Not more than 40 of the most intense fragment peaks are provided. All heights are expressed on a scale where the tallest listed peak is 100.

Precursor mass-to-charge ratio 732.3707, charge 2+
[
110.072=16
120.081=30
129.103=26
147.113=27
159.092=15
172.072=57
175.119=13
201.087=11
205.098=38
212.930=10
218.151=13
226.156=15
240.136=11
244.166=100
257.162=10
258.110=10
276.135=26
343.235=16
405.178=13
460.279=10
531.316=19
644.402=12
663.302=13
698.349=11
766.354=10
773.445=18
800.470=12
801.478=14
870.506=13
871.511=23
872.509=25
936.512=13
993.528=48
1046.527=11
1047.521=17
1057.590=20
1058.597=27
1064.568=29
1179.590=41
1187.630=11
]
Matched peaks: 147.113 (y1 +K), 218.151 (y2 +A), 460.279 (y4 +EI), 531.316 (y5 +A), 644.402 (y6 +I), 773.445 (y7 +E), 936.512 (y8 +Y), 993.528 (y9 +G), 1064.568 (y10 +A), 1179.590 (y11 +D), 172.072 (b2 +GN), 129.103 (y1-H2O), 257.162 (a3)
Proposed peptide: GNIDAGYEIAEIAK (prob. 99%)
Modified residues: none
Calculated mass: 1462.7304 Da
Matched intensity: 38%
Order not shown by the fragments: G1-N2, E11-I12
Probable co-eluting peptide: FGAEWAQNTIVPK, charge 2, m/z 730.88; its peaks: 205.098 (b2), 244.166 (y2), 276.135 (b3), 343.235 (y3), 405.178 (b4), 870.506 (y8)

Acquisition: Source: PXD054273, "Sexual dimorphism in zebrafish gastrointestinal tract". Source species: Danio rerio. Label-free proteomics of the zebrafish gastrointestinal tract to identify proteins underlying sexual dimorphism in digestion, absorption and drug metabolism. Conditions of this sample: material: gastrointestinal tract. Enzymatic digestion was performed using trypsin. Mass spectrometer Q Exactive HF, fragmentation HCD.